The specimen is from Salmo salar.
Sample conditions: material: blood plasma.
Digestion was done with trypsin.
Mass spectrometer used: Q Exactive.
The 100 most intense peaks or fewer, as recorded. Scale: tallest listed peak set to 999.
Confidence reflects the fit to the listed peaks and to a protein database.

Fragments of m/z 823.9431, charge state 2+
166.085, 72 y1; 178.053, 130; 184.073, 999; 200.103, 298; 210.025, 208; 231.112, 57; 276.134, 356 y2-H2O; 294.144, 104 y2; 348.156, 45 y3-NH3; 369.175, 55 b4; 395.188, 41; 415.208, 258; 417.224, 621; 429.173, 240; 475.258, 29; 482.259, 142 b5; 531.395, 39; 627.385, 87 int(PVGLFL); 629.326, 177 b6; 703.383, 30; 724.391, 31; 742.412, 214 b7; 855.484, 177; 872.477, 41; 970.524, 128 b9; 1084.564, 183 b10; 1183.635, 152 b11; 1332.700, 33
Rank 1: DPVGLFLLDNVVAQF
Probability: 99%
Mods: none
Calculated monoisotopic mass: 1645.8716 Da
Precursor error: +0.1 ppm
Matched intensity: 35%
Backbone bonds with an ion: 9 of 14
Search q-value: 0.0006
Neutral mass: 1645.872 Da